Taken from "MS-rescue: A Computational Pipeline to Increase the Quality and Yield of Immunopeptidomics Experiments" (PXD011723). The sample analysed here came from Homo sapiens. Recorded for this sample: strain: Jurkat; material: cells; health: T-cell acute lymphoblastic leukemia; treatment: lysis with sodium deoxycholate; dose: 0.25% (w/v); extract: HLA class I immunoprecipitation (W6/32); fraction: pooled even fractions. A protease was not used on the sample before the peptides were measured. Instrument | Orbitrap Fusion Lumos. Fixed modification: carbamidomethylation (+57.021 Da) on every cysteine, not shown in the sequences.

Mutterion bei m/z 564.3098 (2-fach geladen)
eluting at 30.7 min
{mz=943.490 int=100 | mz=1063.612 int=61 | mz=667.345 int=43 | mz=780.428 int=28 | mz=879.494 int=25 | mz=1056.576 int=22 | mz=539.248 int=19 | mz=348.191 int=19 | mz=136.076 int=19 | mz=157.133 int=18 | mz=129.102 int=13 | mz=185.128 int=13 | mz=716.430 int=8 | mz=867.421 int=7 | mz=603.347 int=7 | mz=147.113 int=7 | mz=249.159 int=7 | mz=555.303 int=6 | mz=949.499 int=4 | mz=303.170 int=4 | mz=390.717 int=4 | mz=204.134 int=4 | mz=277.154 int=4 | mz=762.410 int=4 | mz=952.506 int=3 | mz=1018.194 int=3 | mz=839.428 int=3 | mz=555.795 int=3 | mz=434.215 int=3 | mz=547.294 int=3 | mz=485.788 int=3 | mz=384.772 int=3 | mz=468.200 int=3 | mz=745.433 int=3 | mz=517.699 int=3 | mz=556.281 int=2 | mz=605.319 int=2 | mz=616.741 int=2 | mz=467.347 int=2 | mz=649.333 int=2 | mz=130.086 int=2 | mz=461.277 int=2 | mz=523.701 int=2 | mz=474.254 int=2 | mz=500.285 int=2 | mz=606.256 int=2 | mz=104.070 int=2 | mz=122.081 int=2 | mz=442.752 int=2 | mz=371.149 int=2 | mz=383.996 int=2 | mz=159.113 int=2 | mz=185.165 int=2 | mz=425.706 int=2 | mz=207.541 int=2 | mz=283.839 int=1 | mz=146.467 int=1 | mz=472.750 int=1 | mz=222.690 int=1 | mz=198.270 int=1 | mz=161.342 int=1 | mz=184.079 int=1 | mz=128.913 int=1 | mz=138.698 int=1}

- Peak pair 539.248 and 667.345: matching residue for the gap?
  The residue matching the gap of 128.097 is lysine (K), residue mass 128.095.

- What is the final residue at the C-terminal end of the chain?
  Lysine (K)

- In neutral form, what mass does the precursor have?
  1126.605 Da, calculated as (m/z − 1.00728) × 2.

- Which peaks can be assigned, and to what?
  147.113 [y(1) +K], 204.134 [y(2) +G], 539.248 [y(5) +STM[Oxidation]], 667.345 [y(6) +K], 780.428 [y(7) +I], 390.717 [y(7)^2+], 943.490 [y(8) +Y], 1056.576 [y(9) +L], 185.128 [b(2) +AL], 348.191 [b(3) +Y], 461.277 [b(4) +I], 129.102 [y(1)-H2O], 130.086 [y(1)-NH3], 603.347 [y(6)-CH4SO], 649.333 [y(6)-H2O], 716.430 [y(7)-CH4SO], 762.410 [y(7)-H2O], 879.494 [y(8)-CH4SO], 157.133 [a(2)], 555.303 [prec-H2O^2+], 555.795 [prec-NH3^2+], 249.159 [int LY-CO], 277.154 [int LY], 136.076 [immonium Y]

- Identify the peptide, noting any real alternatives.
  ALYIKSTM[Oxidation]GK (confident, 99%)

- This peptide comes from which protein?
  Large ribosomal subunit protein uL1 (RPL10A, P62906), residues 203 to 212.

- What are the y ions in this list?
  y1, y2, y5, y6, y7, y8 and y9.